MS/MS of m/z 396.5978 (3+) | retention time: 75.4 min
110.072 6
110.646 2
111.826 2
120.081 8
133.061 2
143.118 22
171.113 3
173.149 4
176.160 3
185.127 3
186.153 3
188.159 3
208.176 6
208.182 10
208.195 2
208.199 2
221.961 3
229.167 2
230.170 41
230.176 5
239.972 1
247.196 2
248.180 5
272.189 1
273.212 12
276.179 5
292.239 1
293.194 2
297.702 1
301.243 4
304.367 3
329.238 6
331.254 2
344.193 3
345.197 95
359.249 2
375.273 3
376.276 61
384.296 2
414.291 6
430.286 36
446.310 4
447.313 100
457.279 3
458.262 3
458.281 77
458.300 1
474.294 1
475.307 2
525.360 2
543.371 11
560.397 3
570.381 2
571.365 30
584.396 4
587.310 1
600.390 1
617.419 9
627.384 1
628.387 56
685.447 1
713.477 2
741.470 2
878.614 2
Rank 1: [TMT6plex]-DLIGIAK[TMT6plex], probability 99%
Modified residues: a TMT 6/10/11-plex tag on the N-terminus and a TMT 6/10/11-plex tag on K7
Elemental formula: C49[13C]8H100N10[15N]2O14
Theoretical neutral mass: 1186.7691 Da
Mass error: +2.1 ppm
Explained intensity: 79%
Source protein: Probable ATP-dependent RNA helicase DDX46 (DDX46, Q7L014)
Taxon: Homo sapiens
Observed mass: 1186.772 Da
Ions assigned:
143.12 → int(IG-CO)
171.11 → int(IG)
185.13 → int(IA)
230.17 → cleaved tag
272.19 → y3-NH3++
345.20 → b1
359.25 → y1-NH3
376.28 → y1
430.29 → a2
447.31 → y2
458.28 → b2
543.37 → a3
560.40 → y3
571.37 → b3
600.39 → y4-NH3
617.42 → y4
628.39 → b4
713.48 → y5-NH3
741.47 → b5

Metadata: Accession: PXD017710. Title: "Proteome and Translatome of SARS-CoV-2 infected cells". The sample under study is from Homo sapiens. Conditions of this sample: run type: fraction series; material: cells; fraction: 6. Digest: trypsin. Tandem mass spectra were obtained on Q Exactive HF by means of HCD fragmentation.